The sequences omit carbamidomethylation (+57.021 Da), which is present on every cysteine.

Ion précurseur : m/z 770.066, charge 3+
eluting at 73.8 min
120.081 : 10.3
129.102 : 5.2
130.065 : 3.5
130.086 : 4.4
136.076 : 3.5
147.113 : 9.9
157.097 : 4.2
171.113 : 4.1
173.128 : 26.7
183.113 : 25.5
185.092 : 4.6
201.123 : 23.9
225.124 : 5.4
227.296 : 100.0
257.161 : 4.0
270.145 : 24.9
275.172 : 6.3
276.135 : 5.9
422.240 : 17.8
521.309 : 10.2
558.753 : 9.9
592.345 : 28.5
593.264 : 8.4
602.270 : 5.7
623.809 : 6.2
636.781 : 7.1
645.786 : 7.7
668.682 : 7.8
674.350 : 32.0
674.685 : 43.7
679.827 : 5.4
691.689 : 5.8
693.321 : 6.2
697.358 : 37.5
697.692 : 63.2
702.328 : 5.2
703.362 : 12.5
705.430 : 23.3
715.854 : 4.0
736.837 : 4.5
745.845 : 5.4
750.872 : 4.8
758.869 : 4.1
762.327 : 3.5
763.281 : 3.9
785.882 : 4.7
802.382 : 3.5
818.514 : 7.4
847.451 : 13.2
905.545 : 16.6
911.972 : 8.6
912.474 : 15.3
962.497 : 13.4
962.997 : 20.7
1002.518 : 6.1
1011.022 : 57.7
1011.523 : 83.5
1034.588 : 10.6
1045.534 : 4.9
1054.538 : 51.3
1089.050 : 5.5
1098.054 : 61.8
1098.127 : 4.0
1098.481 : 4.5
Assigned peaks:
147.113	y1
275.172	y2
422.240	y3
521.309	y4
592.345	y5
705.430	y6
818.514	y7
905.545	y8
1034.588	y9
847.451	y14^2
911.972	y15^2
962.497	y16^2
1011.022	y17^2
674.350	y17^3
1054.538	y18^2
703.362	y18^3
1098.054	y19^2
201.123	b2
702.328	b12^2
745.845	b13^2
802.382	b14^2
129.102	y1-H2O
130.086	y1-NH3
257.161	y2-H2O
1002.518	y17-NH3^2
1045.534	y18-H2O^2
1089.050	y19-H2O^2
183.113	b2-H2O
270.145	b3-H2O
693.321	b12-H2O^2
736.837	b13-H2O^2
173.128	a2
157.097	internal SP-CO
171.113	internal AV
185.092	internal SP
276.135	internal FQ
120.081	imm(F)
674.685	y17^3 13C
912.474	y15^2 13C
962.997	y16^2 13C
1011.523	y17^2 13C
Best candidate: ISSPTETERCIESLIAVFQK (confidence 0.99)
PTMs: only the fixed ones; Elemental formula: C100H166N26O34S; Calculated monoisotopic mass: 2307.1780 Da; Intensity explained: 70%; Bonds covered: 15 of 19; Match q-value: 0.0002; Species: Homo sapiens

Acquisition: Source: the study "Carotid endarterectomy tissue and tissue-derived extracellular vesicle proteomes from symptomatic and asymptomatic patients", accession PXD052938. Material from Homo sapiens was analysed. The digest was prepared with trypsin. The measurements used Orbitrap Exploris 480 as the mass spectrometer and HCD for fragmentation.